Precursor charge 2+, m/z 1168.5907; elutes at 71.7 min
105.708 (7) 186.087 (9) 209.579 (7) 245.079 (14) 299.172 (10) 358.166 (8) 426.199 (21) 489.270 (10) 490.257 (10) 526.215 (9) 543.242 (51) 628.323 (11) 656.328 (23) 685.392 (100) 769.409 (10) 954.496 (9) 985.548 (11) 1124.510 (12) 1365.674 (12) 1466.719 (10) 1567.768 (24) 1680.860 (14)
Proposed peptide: DELNALLTTSEYSN(+0.98)VPVNDIK
Match probability: 65%
Observed mass: 2335.167 Da
Fragment matches: 685.392 = y6, 543.242 = b5, 1567.768 = y14, 656.328 = b6, 426.199 = internal PVND, 1680.860 = y15, 245.079 = b2, 1365.674 = y12, 769.409 = b7, 1466.719 = y13, 299.172 = internal LNA, 489.270 = y4, 526.215 = b5-NH3, 954.496 = b9-NH3, 186.087 = internal NA, 358.166 = b3

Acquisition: The sample was taken from Saccharomyces cerevisiae. Conditions of this sample: material: mitochondria; genotype: wild type; method: Orbitrap Exploris 480, DDA positive mode. Protein cleavage by trypsin. Precursors were fragmented using HCD.